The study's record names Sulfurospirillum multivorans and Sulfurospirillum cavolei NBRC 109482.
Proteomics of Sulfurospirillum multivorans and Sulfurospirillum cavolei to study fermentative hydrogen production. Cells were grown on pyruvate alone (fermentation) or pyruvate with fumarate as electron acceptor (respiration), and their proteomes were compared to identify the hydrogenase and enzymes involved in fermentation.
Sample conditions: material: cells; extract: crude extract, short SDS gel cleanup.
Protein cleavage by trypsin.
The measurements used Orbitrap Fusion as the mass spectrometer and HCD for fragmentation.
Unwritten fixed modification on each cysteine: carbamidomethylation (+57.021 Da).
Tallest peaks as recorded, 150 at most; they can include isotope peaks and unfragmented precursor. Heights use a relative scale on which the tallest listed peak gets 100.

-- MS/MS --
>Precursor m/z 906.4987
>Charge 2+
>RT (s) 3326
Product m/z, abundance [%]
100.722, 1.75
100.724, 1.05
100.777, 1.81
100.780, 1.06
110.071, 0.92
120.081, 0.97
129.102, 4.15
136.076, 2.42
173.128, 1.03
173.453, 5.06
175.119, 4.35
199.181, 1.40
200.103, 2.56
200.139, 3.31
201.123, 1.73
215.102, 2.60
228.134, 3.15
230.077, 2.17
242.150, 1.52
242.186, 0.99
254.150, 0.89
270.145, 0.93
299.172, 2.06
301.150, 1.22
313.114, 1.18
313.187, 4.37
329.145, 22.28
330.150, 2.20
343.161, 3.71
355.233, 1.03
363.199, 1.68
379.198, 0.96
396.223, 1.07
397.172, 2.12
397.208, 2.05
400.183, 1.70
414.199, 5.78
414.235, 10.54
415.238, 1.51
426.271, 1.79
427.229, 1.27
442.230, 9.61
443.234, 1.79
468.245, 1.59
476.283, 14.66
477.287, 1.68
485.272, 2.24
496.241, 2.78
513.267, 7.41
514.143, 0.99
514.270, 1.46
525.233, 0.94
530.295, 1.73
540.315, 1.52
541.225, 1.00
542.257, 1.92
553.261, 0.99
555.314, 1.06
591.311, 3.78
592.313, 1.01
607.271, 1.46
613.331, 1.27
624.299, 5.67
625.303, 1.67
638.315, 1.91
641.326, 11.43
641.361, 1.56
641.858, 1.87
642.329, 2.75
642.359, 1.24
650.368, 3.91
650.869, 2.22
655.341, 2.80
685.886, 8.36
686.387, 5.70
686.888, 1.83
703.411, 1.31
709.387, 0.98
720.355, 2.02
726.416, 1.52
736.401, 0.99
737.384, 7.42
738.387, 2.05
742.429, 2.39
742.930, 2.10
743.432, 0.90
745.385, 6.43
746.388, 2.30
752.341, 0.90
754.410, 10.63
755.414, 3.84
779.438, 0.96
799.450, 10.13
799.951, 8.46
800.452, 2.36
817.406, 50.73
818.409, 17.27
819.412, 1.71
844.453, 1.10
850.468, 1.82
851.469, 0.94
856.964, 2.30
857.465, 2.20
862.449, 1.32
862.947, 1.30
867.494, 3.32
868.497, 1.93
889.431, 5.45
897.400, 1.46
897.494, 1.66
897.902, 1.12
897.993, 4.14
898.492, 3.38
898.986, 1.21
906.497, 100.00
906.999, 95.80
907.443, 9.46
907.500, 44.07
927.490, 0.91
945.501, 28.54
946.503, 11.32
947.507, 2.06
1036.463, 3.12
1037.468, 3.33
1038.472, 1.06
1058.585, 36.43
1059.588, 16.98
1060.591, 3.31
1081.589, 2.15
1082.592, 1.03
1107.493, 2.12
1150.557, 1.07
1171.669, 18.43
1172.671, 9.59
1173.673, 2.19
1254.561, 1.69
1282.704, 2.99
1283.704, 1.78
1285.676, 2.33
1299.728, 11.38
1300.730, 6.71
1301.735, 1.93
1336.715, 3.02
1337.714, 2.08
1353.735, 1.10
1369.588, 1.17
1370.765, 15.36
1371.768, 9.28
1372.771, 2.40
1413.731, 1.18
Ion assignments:
mz,ion
175.12,y1
363.20,y3
476.28,y4
591.31,y5
720.36,y6
817.41,y7
945.50,y8
1058.59,y9
1171.67,y10
1299.73,y11
650.37,y11(2+)
1370.77,y12
685.89,y12(2+)
742.43,y13(2+)
799.45,y14(2+)
856.96,y15(2+)
215.10,b2
329.15,b3
442.23,b4
513.27,b5
641.33,b6
754.41,b7
867.49,b8
1336.72,b12
927.49,y8-H2O
1282.70,y11-NH3
641.36,y11-H2O(2+)
641.86,y11-NH3(2+)
1353.74,y12-NH3
496.24,b5-NH3
624.30,b6-NH3
736.40,b7-H2O
737.38,b7-NH3
850.47,b8-NH3
301.15,a3
414.24,a4
485.27,a5
613.33,a6
726.42,a7
897.49,parent-H2O(2+)
906.50,parent(2+)
200.10,AQ internal
200.14,NI-CO internal
228.13,NI internal
230.08,DN internal
242.15,QI internal
242.19,IK internal
299.17,NIA internal
313.19,IAQ internal
343.16,DNI internal
355.23,QII internal
414.20,DNIA internal
426.27,IAQI internal
427.23,NIAQ internal
330.15,b3+i
415.24,a4+i
443.23,b4+i
477.29,y4+i
514.27,b5+i
592.31,y5+i
625.30,b6-NH3+i
642.33,b6+i
642.36,y11-NH3(2+)+i
650.87,y11(2+)+i
686.39,y12(2+)+i
686.89,y12(2+)+2i
738.39,b7-NH3+i
742.93,y13(2+)+i
743.43,y13(2+)+2i
755.41,b7+i
799.95,y14(2+)+i
800.45,y14(2+)+2i
818.41,y7+i
819.41,y7+2i
851.47,b8-NH3+i
857.47,y15(2+)+i
868.50,b8+i
907.00,parent(2+)+i
907.50,parent(2+)+2i
946.50,y8+i
947.51,y8+2i
1059.59,y9+i
1060.59,y9+2i
1172.67,y10+i
1173.67,y10+2i
1283.70,y11-NH3+i
1300.73,y11+i
1301.74,y11+2i
1337.71,b12+i
1371.77,y12+i
1372.77,y12+2i
Best match: VDNIAQIIKPEDLTSR
Estimated confidence: secure
PTMs: none; Formula: C78H134N22O27; Calculated mass: 1810.9789 Da; Intensity explained: 87%; Cleavages seen: 14 of 15; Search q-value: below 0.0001; Source protein: Peptide chain release factor 2 (prfB, A0AA86DXC6); Order not shown by the fragments: T14-S15